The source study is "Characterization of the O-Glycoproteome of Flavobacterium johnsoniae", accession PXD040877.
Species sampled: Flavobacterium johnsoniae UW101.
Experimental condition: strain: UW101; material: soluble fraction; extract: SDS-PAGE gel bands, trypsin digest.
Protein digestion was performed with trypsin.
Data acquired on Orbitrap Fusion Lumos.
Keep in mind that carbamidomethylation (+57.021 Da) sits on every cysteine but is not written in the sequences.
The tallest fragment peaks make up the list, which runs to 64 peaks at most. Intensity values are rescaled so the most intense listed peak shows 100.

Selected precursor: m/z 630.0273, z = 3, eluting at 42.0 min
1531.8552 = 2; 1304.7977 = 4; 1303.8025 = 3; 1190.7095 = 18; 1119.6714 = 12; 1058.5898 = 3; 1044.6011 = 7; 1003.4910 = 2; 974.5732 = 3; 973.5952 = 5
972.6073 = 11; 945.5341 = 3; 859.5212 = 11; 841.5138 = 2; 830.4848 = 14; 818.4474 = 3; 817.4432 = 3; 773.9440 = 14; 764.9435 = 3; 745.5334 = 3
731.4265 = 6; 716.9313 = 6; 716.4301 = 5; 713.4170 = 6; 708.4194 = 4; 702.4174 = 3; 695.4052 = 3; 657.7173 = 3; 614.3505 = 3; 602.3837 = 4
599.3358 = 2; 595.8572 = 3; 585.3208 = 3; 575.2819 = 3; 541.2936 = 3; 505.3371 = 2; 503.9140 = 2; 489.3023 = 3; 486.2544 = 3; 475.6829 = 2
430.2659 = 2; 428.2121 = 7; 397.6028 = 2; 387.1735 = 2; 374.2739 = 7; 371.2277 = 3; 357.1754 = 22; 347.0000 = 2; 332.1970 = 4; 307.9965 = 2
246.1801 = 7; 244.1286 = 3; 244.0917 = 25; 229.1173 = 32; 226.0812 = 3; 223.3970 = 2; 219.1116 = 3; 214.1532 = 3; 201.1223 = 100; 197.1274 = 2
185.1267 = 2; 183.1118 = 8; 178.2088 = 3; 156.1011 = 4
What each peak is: 246.1801: y2 +VK | 374.2739: y3 +K | 489.3023: y4 +D | 602.3837: y5 +I | 731.4265: y6 +E | 859.5212: y7 +K | 430.2659: y7^2 | 972.6073: y8 +I | 1119.6714: y9 +F | 1190.7095: y10 +A | 595.8572: y10^2 | 1303.8025: y11 +I | 716.4301: y12^2 +Q | 773.9440: y13^2 +D | 830.4848: y14^2 +L | 229.1173: b2 +DL | 713.4170: y6-18 | 841.5138: y7-18 | 764.9435: y13-18^2 | 201.1223: a2 | 185.1267: IA internal | 219.1116: AF internal | 244.0917: DQ internal | 244.1286: DK internal | 332.1970: IAF internal | 357.1754: LDQ internal | 371.2277: IKE internal | 428.2121: DQIA internal | 486.2544: KEID internal | 716.9313: y12^2 iso1 | 1304.7977: y11 iso1
Peptide candidates:
1. DLLDQIAFIKEIDKVK (99%)
Mods: none
Error: -6.2 ppm
Intensity explained: 77%
Bond coverage: 13 of 15
Taxon: Flavobacterium johnsoniae
Order taken from the database: D1-L2, V15-K16